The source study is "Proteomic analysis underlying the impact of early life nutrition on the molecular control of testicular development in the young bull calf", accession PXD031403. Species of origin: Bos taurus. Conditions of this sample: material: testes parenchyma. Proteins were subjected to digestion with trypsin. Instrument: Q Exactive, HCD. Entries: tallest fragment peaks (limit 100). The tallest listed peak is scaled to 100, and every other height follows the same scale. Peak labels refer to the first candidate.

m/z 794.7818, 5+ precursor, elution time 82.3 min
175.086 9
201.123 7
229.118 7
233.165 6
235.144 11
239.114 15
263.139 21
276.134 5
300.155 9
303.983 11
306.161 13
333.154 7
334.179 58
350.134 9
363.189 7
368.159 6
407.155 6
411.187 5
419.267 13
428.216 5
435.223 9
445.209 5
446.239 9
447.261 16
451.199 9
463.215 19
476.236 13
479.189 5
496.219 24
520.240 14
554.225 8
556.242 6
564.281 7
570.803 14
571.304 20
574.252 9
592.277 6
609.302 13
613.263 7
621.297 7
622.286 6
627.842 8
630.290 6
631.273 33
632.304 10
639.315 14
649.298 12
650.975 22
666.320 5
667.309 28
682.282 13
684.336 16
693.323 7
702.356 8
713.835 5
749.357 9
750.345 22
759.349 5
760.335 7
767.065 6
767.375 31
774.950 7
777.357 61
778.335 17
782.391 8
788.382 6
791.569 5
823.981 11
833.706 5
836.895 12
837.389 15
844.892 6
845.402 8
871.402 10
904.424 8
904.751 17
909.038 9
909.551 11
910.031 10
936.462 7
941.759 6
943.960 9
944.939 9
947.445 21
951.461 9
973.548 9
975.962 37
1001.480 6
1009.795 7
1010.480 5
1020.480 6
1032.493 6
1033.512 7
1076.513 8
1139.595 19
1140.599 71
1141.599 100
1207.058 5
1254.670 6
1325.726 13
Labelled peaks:
ion	m/z
b2	239.11
y6++	363.19
y8++	476.24
y17+++	650.98
b14-H2O++	713.84
b16++	836.90
y7-NH3	837.39
y17-CH4SO++	943.96
b18-H2O++	944.94
y8	951.46
y17++	975.96
b19-H2O++	1001.48
b19++	1010.48
y18++	1032.49
y21++	1207.06
Call: THSDSKPYGPTSVSLDFSLPGM[Oxidation]EHVYGIPEHADNLR
Estimated confidence: 60%
Likely also present: VYALPEDLVEVNPK, charge 2, m/z 793.43; its peaks: b2 263.14, b3 334.18, b4 447.26, b7 788.38, y10 1139.60